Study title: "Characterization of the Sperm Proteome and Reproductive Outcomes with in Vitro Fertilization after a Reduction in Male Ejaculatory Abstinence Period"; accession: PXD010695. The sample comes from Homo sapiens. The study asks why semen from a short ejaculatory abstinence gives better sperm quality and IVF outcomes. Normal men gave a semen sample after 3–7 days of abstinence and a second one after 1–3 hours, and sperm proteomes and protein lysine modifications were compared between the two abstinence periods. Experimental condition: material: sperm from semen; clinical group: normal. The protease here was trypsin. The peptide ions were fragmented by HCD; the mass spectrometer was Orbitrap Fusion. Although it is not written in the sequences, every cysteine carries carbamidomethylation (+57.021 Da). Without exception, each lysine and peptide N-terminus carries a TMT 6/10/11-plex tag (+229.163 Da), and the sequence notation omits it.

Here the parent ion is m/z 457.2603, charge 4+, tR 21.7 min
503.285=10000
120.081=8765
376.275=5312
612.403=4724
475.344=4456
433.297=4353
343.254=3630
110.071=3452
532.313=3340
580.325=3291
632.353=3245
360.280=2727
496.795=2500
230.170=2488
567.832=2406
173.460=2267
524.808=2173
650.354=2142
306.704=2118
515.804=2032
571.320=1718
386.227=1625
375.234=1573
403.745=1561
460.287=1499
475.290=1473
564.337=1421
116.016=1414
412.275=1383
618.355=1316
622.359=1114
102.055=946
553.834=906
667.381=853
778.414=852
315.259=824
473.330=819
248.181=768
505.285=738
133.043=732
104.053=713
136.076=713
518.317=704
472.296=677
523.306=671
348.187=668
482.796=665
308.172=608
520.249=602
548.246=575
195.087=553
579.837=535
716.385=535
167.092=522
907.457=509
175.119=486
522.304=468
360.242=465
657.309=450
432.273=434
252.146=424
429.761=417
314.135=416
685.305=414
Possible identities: {"LCFQELGHHVK": 0.99}
PTMs: only the fixed ones
Error: +2.5 ppm
Share of listed intensity explained: 61%
Bonds covered: 10 of 10
Protein match: Klotho (KL, Q9UEF7)
Residues: 672-682
Taxon: Homo sapiens
Neutral mass: 1825.012 Da
Order taken from the database: none
Fragment assignments: 376.275 y1, 475.344 y2, 612.403 y3, 306.704 y3^2+, 375.234 y4^2+, 403.745 y5^2+, 460.287 y6^2+, 524.808 y7^2+, 343.254 b1, 503.285 b2, 650.354 b3, 778.414 b4, 907.457 b5, 515.804 y7-18^2+, 579.837 y8-18^2+, 580.325 y8-17^2+, 315.259 a1, 475.290 a2, 622.359 a3, 167.092 int GH-28, 195.087 int GH, 308.172 int LGH, 102.055 immonium E, 110.071 immonium H, 120.081 immonium F, 133.043 immonium C(cam), 230.170 whole tag